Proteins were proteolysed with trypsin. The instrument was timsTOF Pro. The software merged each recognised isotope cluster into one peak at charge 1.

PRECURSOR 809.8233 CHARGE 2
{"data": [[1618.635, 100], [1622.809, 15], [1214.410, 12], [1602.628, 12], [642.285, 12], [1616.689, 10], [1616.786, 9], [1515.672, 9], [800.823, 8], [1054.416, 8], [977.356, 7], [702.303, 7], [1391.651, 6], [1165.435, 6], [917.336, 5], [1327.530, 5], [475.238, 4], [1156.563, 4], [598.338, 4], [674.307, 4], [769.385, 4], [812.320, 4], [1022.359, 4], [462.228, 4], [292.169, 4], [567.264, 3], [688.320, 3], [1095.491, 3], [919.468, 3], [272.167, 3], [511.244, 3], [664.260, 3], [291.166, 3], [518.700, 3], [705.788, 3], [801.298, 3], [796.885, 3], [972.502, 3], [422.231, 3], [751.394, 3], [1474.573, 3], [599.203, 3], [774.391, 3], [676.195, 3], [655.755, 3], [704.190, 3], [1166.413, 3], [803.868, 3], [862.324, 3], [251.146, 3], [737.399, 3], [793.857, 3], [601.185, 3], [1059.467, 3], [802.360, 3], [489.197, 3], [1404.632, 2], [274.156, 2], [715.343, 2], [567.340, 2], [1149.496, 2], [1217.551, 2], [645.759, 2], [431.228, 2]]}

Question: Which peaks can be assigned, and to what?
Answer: {"291.166": "y3", "511.244": "y5", "642.285": "y6", "917.336": "y8", "1054.416": "y9", "1214.410": "y10", "1327.530": "y11", "664.260": "y11++", "1474.573": "y12", "702.303": "b6", "862.324": "b7", "977.356": "b8", "1165.435": "b10", "518.700": "y9-H2O++", "599.203": "y10-NH3++", "655.755": "y11-NH3++", "674.307": "a6", "800.823": "precursor-H2O++", "801.298": "precursor-NH3++", "1618.635": "precursor"}

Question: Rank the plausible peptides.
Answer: GSFIC[+57.0215]HC[+57.0215]DMGYSGK (0.99)